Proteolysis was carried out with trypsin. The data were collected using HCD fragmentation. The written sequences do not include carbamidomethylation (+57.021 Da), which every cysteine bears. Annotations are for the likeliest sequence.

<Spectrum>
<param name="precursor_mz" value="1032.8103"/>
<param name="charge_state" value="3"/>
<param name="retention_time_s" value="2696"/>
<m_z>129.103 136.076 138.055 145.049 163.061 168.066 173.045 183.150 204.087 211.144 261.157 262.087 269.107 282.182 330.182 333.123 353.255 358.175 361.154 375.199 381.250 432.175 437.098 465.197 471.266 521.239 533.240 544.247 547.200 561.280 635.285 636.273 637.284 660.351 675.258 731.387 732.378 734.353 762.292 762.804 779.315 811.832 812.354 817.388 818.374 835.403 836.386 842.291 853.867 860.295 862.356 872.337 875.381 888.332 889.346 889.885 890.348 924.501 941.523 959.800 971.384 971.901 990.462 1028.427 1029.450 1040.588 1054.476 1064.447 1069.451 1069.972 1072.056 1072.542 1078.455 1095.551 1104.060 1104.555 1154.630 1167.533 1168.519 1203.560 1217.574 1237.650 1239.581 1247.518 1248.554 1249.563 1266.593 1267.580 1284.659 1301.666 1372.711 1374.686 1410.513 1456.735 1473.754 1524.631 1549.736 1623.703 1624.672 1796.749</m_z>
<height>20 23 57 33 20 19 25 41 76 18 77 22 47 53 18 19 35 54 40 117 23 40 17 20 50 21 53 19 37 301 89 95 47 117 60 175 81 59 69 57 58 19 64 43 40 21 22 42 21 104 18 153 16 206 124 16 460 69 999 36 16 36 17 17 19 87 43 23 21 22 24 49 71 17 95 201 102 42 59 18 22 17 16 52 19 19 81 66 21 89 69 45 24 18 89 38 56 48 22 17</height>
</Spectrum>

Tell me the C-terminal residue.
K = lysine.

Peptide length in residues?
Peptide length = 27 residues.

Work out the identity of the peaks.
261.16 [y3]; 375.20 [y4]; 561.28 [y5]; 660.35 [y6]; 731.39 [y7]; 941.52 [y9]; 471.27 [y9^2]; 1040.59 [y10]; 1154.63 [y11]; 1301.67 [y12]; 1372.71 [y13]; 1473.75 [y14]; 1104.06 [y20^2]; 269.11 [b2]; 432.18 [b3]; 547.20 [b4]; 675.26 [b5]; 762.29 [b6]; 890.35 [b7]; 1247.52 [b10]; 1524.63 [b12]; 762.80 [b12^2]; 1623.70 [b13]; 812.35 [b13^2]; 971.90 [b16^2]; 1078.46 [b18^2]; 129.10 [y1-H2O]; 358.18 [y4-NH3]; 544.25 [y5-NH3]; 924.50 [y9-NH3]; 1284.66 [y12-NH3]; 1456.74 [y14-NH3]; 1072.06 [y20-CH4SO^2]; 1095.55 [y20-NH3^2]; 872.34 [b7-H2O]; 853.87 [b14-H2O^2]; 889.89 [b15-NH3^2]; 1069.45 [b18-H2O^2]; 1069.97 [b18-NH3^2]; 862.36 [a7]; 183.15 [int(PI-CO)]; 211.14 [int(PI)]; 262.09 [int(M(ox)N)]; 282.18 [int(PIA)]; 333.12 [int(AM(ox)N)]; 361.15 [int(M(ox)NV)]; 381.25 [int(VPIA)]; 521.24 [int(PPYY)]; 635.29 [int(PPYYN)]; 734.35 [int(PPYYNV)]; 136.08 [immonium Y]; 1104.56 [y20^2 iso1]

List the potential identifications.
  MHYDQSQPPYYNVTAM(ox)NVPIAVWNGGK | fairly confident